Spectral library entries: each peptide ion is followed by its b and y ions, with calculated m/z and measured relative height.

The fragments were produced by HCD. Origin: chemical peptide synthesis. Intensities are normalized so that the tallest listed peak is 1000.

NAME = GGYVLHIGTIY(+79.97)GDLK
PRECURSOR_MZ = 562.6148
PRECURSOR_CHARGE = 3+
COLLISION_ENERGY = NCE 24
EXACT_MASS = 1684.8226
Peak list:
(704.8654 | 1000) y12++
(655.3312 | 830) y11++
(786.3971 | 370) y13++
(598.7892 | 320) y10++
(278.1135 | 270) b3
(260.1969 | 250) y2
(675.2750 | 220) y5
(946.4282 | 180) y8
(898.4781 | 120) b9
(445.2070 | 70) y7++
(394.6831 | 60) y6++
(1059.5122 | 60) y9
(115.0502 | 50) b2
(432.2453 | 50) y4
(788.3590 | 50) y6
(889.4067 | 50) y7
(147.1128 | 40) y1
END

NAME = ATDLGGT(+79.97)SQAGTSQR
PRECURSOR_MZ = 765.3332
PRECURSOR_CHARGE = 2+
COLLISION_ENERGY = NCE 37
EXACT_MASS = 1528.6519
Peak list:
(619.3158 | 1000) y6
(288.1190 | 860) b3
(548.2787 | 850) y5
(834.4064 | 690) y8
(747.3744 | 500) y7
(175.1190 | 290) y1
(390.2096 | 240) y3
(1129.4634 | 190) y11
(173.0921 | 180) b2
(491.2572 | 150) y4
(303.1775 | 140) y2
(401.2031 | 30) b4
(458.2245 | 30) b5
END

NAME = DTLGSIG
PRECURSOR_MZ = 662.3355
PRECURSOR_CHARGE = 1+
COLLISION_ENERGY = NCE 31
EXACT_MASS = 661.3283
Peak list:
(217.0819 | 1000) b2
(387.1874 | 907) b4
(474.2195 | 791) b5
(189.1234 | 628) y2
(330.1660 | 558) b3
(276.1554 | 163) y3
(333.1768 | 163) y4
(446.2609 | 93) y5
(587.3035 | 93) b6
END

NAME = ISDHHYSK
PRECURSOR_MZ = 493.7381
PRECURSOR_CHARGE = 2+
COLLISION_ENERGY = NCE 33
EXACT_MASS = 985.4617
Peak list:
(147.1128 | 1000) y1
(873.3849 | 820) y7
(437.1961 | 650) y7++
(534.2671 | 420) y4
(234.1448 | 400) y2
(671.3260 | 330) y5
(786.3529 | 330) y6
(397.2082 | 310) y3
(336.1666 | 270) y5++
(590.2681 | 210) b5
(201.1234 | 180) b2
(753.3315 | 130) b6
(393.6801 | 120) y6++
(453.2092 | 120) b4
END

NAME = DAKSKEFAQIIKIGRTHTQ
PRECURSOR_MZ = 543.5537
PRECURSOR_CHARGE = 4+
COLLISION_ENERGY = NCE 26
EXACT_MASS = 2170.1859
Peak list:
(147.0764 | 1000) y1
(619.6829 | 867) y16+++
(675.7128 | 867) b18+++
(642.0303 | 733) b17+++
(662.3812 | 733) y17+++
(647.8831 | 667) y11++
(527.3118 | 600) y9++
(583.8538 | 467) y10++
(683.4017 | 467) y12++
(248.1241 | 400) y2
(470.7698 | 267) y8++
(503.2536 | 267) b9++
(699.3533 | 267) y6
(756.9359 | 267) y13++
(187.0713 | 200) b2
(403.7058 | 200) b7++
(406.7223 | 200) y7++
(439.2243 | 200) b8++
(504.9597 | 200) y13+++
(530.2933 | 200) b5
(559.7957 | 200) b10++
(812.4373 | 200) y7
(330.1716 | 133) b6++
(432.2578 | 133) y11+++
(616.3377 | 133) b11++
(821.4572 | 133) y14++
(940.5323 | 133) y8
END